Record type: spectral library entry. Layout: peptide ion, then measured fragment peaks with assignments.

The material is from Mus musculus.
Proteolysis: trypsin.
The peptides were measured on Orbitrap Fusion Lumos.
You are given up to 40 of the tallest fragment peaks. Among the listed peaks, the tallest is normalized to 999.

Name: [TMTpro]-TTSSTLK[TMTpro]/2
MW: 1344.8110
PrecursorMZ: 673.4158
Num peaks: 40
173.15 81
230.17 516
233.18 90
305.22 213 intact tag
362.24 76
378.27 87 a1
388.29 72
406.26 263 b1
450.32 97
451.32 497 y1
507.31 141 b2
564.41 231 y2
594.34 159 b3
653.38 71 a4
663.36 81 b4-H2O
665.45 162 y3
681.38 228 b4
738.40 81
752.49 165 y4
754.43 99 a5
764.41 183 b5-H2O
781.42 70
782.42 379 b5
839.52 190 y5
867.50 92
877.49 98 b6-H2O
895.51 256 b6
913.51 80
940.57 178 y6
1041.61 153
1116.67 123
1146.67 73
1154.67 57
1171.70 89
1172.69 138
1183.70 101
1184.68 362
1188.70 143
1189.70 761
1190.70 999
Estimated confidence: 99%

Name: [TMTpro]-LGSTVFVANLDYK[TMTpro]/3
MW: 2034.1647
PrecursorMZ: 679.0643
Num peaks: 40
120.08 999 Imm-F
136.08 72 Imm-Y
186.09 79 internal AN
219.15 100 internal VF-CO
228.14 53 internal NL
230.17 295
247.14 72 internal VF
305.22 108 intact tag
314.19 78
323.20 53
372.73 116
381.74 69
388.29 66
418.30 130 b1
420.24 281
451.32 470 y1
475.32 71 b2
533.33 146
562.35 110 b3
598.39 150
614.39 310 y2
635.41 57 a4
645.39 337 b4-H2O
646.41 287
663.40 592 b4
711.48 90
729.41 287 y3
734.47 106 a5
744.46 174 b5-H2O
759.50 133
760.50 157
762.47 817 b5
825.57 63
842.50 65 y4
881.55 73
907.56 68
909.54 400 b6
1196.75 100
1201.76 247
1202.77 307
Estimated confidence: 99%

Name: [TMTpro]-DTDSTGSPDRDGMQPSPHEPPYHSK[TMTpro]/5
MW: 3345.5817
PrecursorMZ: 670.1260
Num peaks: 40
101.07 190 Imm-Q
110.07 999 Imm-H
136.08 146 Imm-Y
207.13 140 internal PH-CO
235.12 415 internal PH
329.20 124
338.21 223 y3(2+)
358.18 150 internal PPY
364.16 167 internal PHE
433.57 114 y8(3+)
451.32 352 y1
468.27 138 y5(2+)
507.79 151 y6-H2O(2+)
516.80 934 y6(2+)
521.28 132
538.36 741 y2
572.31 127 y7-H2O(2+)
621.35 124
636.32 360 b3
675.42 133 y3
698.37 145 y9(2+)
705.35 130 b4-H2O
723.35 120 b4
726.33 116 b11(2+)
754.85 240 b12(2+)
772.35 135 b19(3+)
773.34 115
805.03 116
806.37 312
820.37 400 b13(2+)
870.40 110
877.47 241
884.40 484 b14(2+)
967.44 125 b16-H2O(2+)
967.92 109 b16-NH3(2+)
976.94 194
1032.59 332 y6
1183.61 201
1184.62 302
2369.57 116
Estimated confidence: 99%